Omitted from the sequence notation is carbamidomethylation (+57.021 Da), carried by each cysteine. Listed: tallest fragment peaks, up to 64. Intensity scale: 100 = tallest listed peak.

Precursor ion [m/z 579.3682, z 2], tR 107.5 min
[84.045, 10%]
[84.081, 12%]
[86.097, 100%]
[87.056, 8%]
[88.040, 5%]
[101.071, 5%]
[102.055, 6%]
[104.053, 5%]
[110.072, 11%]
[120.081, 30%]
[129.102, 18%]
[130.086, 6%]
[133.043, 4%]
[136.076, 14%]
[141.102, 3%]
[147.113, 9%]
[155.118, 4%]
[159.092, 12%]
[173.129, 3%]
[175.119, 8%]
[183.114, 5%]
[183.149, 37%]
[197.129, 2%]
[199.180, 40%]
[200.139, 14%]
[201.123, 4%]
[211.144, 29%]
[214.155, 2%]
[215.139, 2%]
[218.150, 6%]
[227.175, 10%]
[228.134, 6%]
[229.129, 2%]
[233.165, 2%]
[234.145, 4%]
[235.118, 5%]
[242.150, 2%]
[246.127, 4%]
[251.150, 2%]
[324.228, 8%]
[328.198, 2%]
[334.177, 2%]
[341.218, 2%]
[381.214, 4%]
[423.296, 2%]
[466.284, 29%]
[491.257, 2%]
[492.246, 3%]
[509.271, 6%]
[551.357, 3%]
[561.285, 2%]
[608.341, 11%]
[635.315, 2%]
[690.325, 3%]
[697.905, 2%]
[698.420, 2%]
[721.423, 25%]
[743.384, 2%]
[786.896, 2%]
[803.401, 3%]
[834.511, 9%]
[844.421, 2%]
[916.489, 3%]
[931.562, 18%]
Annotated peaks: 147.11: y1 +K | 234.15: y2 +S | 381.21: y3 +F | 509.27: y4 +Q | 608.34: y5 +V | 721.42: y6 +I | 834.51: y7 +L | 931.56: y8 +P | 466.28: y8++ | 227.18: b2 +II | 324.23: b3 +P | 129.10: y1-H2O | 130.09: y1-NH3 | 491.26: y4-H2O | 492.25: y4-NH3 | 199.18: a2 | 183.15: IP-CO internal | 200.14: VQ-CO internal | 211.14: IP internal | 228.13: VQ internal | 341.22: IVQ internal | 423.30: PLIV internal | 551.36: PLIVQ internal | 698.42: PLIVQF internal | 84.05: Imm-Q-NH3 | 84.08: Imm-K-NH3 | 86.10: Imm-L/I | 101.07: Imm-Q | 120.08: Imm-F
Best candidate: IIPLIVQFSK 99%
Molecular formula: C57H96N12O13
Share of listed intensity explained: 76%
Bonds covered: 8 of 9
Protein match: Cullin-associated NEDD8-dissociated protein 1 (NEMVEDRAFT_v1g128552, A7SR99)
Measured neutral mass: 1156.722 Da

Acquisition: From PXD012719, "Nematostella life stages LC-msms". Species sampled: Nematostella vectensis. The proteins had been digested by trypsin. Peptides were fragmented with HCD and the spectra were recorded on Q Exactive.